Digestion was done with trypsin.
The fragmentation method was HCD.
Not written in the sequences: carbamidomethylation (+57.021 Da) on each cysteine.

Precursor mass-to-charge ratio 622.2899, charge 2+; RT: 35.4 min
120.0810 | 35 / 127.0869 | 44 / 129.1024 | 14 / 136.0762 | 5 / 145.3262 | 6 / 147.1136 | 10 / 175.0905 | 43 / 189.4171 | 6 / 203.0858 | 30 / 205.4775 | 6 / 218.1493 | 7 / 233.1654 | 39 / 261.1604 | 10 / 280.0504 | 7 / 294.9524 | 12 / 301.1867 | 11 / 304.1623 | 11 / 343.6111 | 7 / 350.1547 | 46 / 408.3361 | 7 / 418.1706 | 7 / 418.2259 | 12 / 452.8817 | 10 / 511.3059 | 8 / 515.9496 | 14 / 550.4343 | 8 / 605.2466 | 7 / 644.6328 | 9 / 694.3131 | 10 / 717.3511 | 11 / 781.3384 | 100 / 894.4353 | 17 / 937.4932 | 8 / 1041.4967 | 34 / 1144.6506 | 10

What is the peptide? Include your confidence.
1) AMFLSEM[+15.9949]AEAK (confident, 99%)

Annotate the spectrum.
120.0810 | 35 [imm. F] / 127.0869 | 44 [none] / 129.1024 | 14 [y_1-H2O+] / 136.0762 | 5 [none] / 145.3262 | 6 [none] / 147.1136 | 10 [y_1+] / 175.0905 | 43 [a_2+] / 189.4171 | 6 [none] / 203.0858 | 30 [b_2+] / 205.4775 | 6 [none] / 218.1493 | 7 [y_2+] / 233.1654 | 39 [int FL-CO] / 261.1604 | 10 [int FL] / 280.0504 | 7 [none] / 294.9524 | 12 [none] / 301.1867 | 11 [none] / 304.1623 | 11 [none] / 343.6111 | 7 [none] / 350.1547 | 46 [b_3+] / 408.3361 | 7 [none] / 418.1706 | 7 [none] / 418.2259 | 12 [y_4+] / 452.8817 | 10 [none] / 511.3059 | 8 [none] / 515.9496 | 14 [none] / 550.4343 | 8 [none] / 605.2466 | 7 [none] / 644.6328 | 9 [none] / 694.3131 | 10 [y_6+] / 717.3511 | 11 [none] / 781.3384 | 100 [y_7+] / 894.4353 | 17 [y_8+] / 937.4932 | 8 [none] / 1041.4967 | 34 [y_9+] / 1144.6506 | 10 [none]

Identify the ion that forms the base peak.
The signal at m/z 781.3384 corresponds to y_7+, namely the last 7 residues (SEMAEAK), charge 1+.